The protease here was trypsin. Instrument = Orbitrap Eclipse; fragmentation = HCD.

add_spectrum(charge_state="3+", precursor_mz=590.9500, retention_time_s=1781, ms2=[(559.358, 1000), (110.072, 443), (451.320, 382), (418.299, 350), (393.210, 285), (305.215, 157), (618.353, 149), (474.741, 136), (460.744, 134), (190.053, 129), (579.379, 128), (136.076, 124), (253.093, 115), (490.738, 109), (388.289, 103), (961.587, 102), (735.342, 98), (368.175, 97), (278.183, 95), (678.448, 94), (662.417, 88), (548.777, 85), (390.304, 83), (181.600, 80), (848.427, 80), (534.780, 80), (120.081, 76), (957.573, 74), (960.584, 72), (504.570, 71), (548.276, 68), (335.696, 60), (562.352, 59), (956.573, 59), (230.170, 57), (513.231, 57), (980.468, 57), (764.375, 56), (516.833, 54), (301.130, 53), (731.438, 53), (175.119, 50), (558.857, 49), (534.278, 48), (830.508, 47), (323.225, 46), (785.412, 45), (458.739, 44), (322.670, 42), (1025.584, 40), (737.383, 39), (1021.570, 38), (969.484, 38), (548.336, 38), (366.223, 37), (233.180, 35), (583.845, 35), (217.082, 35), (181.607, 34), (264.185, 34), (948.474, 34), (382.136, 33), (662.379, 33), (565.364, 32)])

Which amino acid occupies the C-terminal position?
Leucine or isoleucine (L/I).

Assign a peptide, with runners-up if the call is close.
- [TMTpro]-LHDDYFYHDEL: 0.98

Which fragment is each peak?
immonium H = 110.07, b1 = 418.30, b4++ = 393.21, tag ion = 305.22, b5++ = 474.74, immonium Y = 136.08, b2++ = 278.18, b6++ iso1 = 548.78, a1 = 390.30, immonium F = 120.08, b6++ = 548.28, b3++ = 335.70, y4 = 513.23, b4 = 785.41, b5 = 948.47, int. HDE = 382.14

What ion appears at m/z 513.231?
Ion: y4. m/z: 513.231. Corresponds to the last 4 residues (HDEL), charge 1+.